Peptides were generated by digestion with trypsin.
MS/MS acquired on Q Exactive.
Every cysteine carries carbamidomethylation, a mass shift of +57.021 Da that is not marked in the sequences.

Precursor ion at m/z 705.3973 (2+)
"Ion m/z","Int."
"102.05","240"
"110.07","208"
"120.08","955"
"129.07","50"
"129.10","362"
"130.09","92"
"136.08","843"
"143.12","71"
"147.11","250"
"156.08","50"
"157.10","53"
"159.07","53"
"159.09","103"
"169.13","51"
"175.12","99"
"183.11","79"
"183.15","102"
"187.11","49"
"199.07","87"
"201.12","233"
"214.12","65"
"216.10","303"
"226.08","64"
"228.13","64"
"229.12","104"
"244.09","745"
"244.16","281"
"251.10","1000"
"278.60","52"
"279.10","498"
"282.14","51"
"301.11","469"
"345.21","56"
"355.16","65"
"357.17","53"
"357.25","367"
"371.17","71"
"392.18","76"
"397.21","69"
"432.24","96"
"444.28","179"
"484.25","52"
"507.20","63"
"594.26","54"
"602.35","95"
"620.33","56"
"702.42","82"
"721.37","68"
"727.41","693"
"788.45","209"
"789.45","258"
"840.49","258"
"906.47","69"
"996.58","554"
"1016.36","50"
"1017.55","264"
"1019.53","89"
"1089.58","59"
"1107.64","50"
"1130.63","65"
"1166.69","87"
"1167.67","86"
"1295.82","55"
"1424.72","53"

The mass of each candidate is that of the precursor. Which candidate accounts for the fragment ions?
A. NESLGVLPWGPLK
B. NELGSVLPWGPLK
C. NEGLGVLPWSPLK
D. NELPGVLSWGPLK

Choice C, NEGLGVLPWSPLK. Totals of matched b and y ions: 4 for A, 6 for B, 9 for C and 5 for D.

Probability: 0.90
Peak identities:
102.05,immonium E
129.10,y1-H2O
130.09,y1-NH3
147.11,y1
159.09,immonium W
216.10,a2
226.08,b2-H2O
228.13,int. GLG
244.09,b2
301.11,b3
357.25,y3
371.17,int. PWS
444.28,y4
727.41,y6
840.49,y7
996.58,y9
1166.69,y11
Apparently also in the isolation window: DYIDISVAVSTPK [z=2] - y2 244.16, b2 279.10, y3 345.21, b3 392.18, y4 432.24, b4 507.20, y6 602.35, y8 788.45